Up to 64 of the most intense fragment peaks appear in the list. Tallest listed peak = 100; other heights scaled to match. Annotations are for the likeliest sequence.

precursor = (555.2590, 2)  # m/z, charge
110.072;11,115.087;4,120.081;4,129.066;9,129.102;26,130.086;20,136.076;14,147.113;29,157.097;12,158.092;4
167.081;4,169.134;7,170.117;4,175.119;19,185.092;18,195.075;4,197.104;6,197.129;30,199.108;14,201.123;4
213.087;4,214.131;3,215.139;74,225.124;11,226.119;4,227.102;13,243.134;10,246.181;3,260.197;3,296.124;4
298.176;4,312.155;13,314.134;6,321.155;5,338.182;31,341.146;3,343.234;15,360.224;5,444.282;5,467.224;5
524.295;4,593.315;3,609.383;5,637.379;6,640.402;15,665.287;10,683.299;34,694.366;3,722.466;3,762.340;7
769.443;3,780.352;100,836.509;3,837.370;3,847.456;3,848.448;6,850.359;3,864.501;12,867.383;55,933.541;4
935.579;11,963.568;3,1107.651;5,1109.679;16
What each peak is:
y6	780.352
a2	215.139
y7	867.383
y5	683.299
y2	338.182
y1	175.119
internal SP	185.092
Imm-Y	136.076
internal PE-CO	199.108
b3-H2O	312.155
internal PE	227.102
internal SP-CO	157.097
b2-H2O	225.124
b2	243.134
y5-H2O	665.287
y6-H2O	762.340
internal SPE	314.134
y2-NH3	321.155
y3	467.224
internal ISP	298.176
internal IS	201.123
internal SP-H2O	167.081
internal SPE-H2O	296.124
y1-NH3	158.092
y7-NH3	850.359
Possible sequences:
#1 EISPESEYR (prob. 0.99)
PTMs: none
Chemical formula: C47H72N12O19
Error: -0.2 ppm
Intensity explained: 61%
Bonds covered: 6 of 8

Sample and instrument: The study's record names Spodoptera frugiperda and Trichoplusia ni. Protein cleavage by trypsin. These are deconvoluted peaks, so an ion of higher charge, the precursor included, can appear at its 1+ m/z.